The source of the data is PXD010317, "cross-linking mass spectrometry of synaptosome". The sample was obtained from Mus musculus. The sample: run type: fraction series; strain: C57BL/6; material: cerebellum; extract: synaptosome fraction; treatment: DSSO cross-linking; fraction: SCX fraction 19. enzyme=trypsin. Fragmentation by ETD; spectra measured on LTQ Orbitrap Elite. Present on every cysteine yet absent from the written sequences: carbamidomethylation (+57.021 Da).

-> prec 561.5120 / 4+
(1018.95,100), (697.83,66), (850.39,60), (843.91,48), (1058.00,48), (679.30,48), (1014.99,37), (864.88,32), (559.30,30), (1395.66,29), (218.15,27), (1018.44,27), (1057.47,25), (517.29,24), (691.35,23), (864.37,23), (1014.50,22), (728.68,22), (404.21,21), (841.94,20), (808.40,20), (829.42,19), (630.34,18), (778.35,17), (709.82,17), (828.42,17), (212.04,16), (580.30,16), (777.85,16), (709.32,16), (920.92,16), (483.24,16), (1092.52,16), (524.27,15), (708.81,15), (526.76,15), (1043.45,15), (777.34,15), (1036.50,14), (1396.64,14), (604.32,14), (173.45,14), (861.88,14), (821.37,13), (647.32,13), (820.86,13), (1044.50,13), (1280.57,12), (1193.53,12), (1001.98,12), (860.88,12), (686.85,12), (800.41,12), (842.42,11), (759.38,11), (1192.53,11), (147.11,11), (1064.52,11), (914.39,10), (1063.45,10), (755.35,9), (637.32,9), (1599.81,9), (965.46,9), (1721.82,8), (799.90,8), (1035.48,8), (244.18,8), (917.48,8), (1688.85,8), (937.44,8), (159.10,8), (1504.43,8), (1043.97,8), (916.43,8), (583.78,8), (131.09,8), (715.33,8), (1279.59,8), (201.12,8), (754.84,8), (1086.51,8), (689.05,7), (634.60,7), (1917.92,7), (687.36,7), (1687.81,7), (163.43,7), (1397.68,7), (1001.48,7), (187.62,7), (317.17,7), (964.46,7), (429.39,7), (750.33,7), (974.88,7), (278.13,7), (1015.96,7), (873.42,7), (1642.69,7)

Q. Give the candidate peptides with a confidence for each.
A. ETIYDPNMPNSHHSSLSWK - very strong

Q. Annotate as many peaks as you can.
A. 697.83 = z12^2+ | 850.39 = c7 | 864.88 = c15^2+ isotope | 1057.47 = c18^2+ | 517.29 = z4 | 691.35 = z6 | 864.37 = c15^2+ | 404.21 = z3 | 829.42 = z7+1 | 778.35 = c13^2+ 2nd isotope | 828.42 = z7 | 777.85 = c13^2+ isotope | 920.92 = c16^2+ | 483.24 = z8^2+ | 524.27 = c4 | 708.81 = c12^2+ | 526.76 = z9^2+ | 777.34 = c13^2+ | 604.32 = z5 | 820.86 = c14^2+ | 1193.53 = c10 isotope | 860.88 = z15^2+ | 1192.53 = c10 | 147.11 = y1 | 965.46 = z8 | 583.78 = z10^2+ | 131.09 = z1 | 1279.59 = c11 | 754.84 = z13^2+ | 317.17 = z2